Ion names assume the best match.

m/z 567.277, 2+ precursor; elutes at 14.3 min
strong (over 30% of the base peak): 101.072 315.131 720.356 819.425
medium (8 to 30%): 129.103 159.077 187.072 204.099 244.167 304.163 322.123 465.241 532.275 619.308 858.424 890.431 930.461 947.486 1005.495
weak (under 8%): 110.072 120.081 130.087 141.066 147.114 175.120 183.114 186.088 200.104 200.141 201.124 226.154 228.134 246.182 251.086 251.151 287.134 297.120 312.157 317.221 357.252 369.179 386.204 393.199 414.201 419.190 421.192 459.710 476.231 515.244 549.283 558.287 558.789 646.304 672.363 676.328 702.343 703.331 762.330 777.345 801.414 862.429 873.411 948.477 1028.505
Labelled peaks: y1 (175.120) | y2 (304.163) | y3 (419.190) | y4 (532.275) | y5 (619.308) | y6 (720.356) | y7 (819.425) | y8 (947.486) | b2 (187.072) | b3 (315.131) | b4 (414.201) | b5 (515.244) | y6-18 (702.343) | y6-17 (703.331) | y7-18 (801.414) | y8-17 (930.461) | y8-18^2 (465.241) | b3-18 (297.120) | a2 (159.077) | a3 (287.134) | a4 (386.204) | int(VT-18) (183.114) | int(AQ) (200.104) | int(QV-28) (200.141) | int(VT) (201.124) | int(QV) (228.134) | Q immonium (101.072)
Peptide call: DAQVTSLDER (confidence 99%)
Elemental formula: C45H76N14O20
Calculated monoisotopic mass: 1132.5360 Da
Intensity explained: 69%
Backbone bonds with an ion: 8 of 9
Protein match: TPR domain protein (DVU_2070, Q72AC7)
Protein positions: 49-58
Neutral mass: 1132.539 Da
Further peaks fit a co-eluting peptide: KFGEAEDIPK/2 at m/z 567.30, with y1 (147.114) | y2 (244.167) | y3 (357.252) | y6 (672.363) | b7 (777.345) | y8 (858.424) | b8 (890.431) | y9 (1005.495)

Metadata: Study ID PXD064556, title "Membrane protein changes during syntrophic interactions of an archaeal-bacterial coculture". Organisms in this study: Nitratidesulfovibrio vulgaris str. Hildenborough and Methanococcus maripaludis S2. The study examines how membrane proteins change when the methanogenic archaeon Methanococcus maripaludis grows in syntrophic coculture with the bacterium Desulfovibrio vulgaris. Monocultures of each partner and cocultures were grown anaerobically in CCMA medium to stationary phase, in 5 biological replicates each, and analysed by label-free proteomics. Experimental condition: material: whole cells; medium: CCMA medium, anaerobic, 37 °C; time: stationary phase. Proteolysis was carried out with trypsin. Recorded with HCD fragmentation (instrument: Orbitrap Exploris 480).